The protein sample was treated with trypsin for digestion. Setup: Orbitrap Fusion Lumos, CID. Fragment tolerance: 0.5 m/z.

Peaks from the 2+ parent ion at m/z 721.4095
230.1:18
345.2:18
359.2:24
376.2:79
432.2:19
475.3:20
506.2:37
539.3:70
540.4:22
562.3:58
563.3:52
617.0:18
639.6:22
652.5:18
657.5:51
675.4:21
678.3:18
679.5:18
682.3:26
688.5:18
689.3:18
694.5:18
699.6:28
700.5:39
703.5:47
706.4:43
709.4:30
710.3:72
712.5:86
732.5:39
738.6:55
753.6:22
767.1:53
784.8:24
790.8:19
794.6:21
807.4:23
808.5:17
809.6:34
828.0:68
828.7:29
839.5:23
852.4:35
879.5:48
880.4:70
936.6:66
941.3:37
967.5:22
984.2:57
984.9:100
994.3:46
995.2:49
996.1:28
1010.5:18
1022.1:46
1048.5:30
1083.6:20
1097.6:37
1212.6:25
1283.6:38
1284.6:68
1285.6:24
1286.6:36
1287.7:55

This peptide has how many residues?
Length: 9 residues.

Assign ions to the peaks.
376.2: y1; 475.3: y2; 562.3: y3; 675.4: y4; 732.5: y5; 879.5: y6; 1010.5: y7; 506.2: y7++; 1097.6: y8; 345.2: b1; 432.2: b2; 710.3: b4; 880.4: b6; 967.5: b7; 359.2: y1-NH3; 1048.5: b8-H2O; 682.3: a4; 712.5: prec-H2O++

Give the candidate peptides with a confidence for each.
{"[+229.1629]-DSMFGISVK[+229.1629]": "near certain"}

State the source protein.
Integrin alpha-6 (Itga6, Q61739), residues 374 to 382.